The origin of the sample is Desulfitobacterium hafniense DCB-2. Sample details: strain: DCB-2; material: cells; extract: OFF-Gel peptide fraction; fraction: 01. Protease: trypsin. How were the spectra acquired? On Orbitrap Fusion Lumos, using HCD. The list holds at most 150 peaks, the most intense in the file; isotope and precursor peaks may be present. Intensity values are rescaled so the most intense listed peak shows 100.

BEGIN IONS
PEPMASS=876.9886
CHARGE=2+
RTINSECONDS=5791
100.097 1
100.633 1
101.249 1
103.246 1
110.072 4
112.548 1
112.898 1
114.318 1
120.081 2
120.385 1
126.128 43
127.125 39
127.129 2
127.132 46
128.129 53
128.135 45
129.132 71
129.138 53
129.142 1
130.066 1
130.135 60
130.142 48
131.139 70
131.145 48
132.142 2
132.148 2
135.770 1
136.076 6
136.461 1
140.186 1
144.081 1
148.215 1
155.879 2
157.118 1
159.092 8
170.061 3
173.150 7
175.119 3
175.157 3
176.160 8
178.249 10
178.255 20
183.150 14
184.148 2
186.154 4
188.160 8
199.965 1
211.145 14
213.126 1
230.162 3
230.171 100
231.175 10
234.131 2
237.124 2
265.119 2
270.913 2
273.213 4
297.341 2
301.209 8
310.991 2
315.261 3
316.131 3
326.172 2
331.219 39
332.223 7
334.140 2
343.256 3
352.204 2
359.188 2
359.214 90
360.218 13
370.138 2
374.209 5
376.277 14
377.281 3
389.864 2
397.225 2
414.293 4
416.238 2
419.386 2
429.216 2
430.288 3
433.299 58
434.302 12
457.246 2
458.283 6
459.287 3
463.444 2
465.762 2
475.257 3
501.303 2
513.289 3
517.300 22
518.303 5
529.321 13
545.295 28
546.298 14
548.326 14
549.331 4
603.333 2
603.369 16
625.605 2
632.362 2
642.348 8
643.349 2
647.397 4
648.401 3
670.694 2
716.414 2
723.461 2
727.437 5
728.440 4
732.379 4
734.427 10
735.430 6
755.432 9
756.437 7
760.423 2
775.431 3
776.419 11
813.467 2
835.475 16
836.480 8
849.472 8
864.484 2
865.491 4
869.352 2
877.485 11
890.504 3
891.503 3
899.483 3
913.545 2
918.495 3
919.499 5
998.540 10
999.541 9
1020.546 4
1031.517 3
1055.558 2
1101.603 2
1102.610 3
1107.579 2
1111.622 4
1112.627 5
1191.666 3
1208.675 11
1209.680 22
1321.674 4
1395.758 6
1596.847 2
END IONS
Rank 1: (tmt)-EWPLYTSVDGK(tmt) [confident]
Molecular formula: C76[13C]8H127N15[15N]2O23; Calculated monoisotopic mass: 1751.9500 Da; Explained intensity: 79%; Bonds covered: 10 of 10; Protein match: Efflux transporter, RND family, MFP subunit (Dhaf_4678, B8FXS4); Location: 86-96; Precursor neutral mass: 1751.963 Da
Peak annotations: 126.128: reporter ion | 127.125: reporter ion | 127.129: reporter ion | 127.132: reporter ion | 128.129: reporter ion | 128.135: reporter ion | 129.132: reporter ion | 129.138: reporter ion | 129.142: reporter ion | 130.135: reporter ion | 130.142: reporter ion | 131.139: reporter ion | 131.145: reporter ion | 132.142: reporter ion isotope | 132.148: reporter ion isotope | 136.076: imm Y | 159.092: imm W | 183.150: int. PL-28 | 211.145: int. PL | 230.171: whole tag | 231.175: whole tag isotope | 237.124: int. YT-28 | 265.119: int. YT | 331.219: a1 | 332.223: a1 isotope | 359.214: b1 | 360.218: b1 isotope | 374.209: int. PLY | 376.277: y1 | 377.281: y1 isotope | 397.225: int. WPL | 433.299: y2 | 434.302: y2 isotope | 475.257: int. PLYT | 517.300: a2 | 518.303: a2 isotope | 545.295: b2 | 546.298: b2 isotope | 548.326: y3 | 549.331: y3 isotope | 642.348: b3 | 643.349: b3 isotope | 647.397: y4 | 648.401: y4 isotope | 716.414: y5-18 | 727.437: a4 | 728.440: a4 isotope | 734.427: y5 | 735.430: y5 isotope | 755.432: b4 | 756.437: b4 isotope | 835.475: y6 | 836.480: y6 isotope | 890.504: a5 | 891.503: a5 isotope | 918.495: b5 | 998.540: y7 | 999.541: y7 isotope | 1111.622: y8 | 1112.627: y8 isotope | 1208.675: y9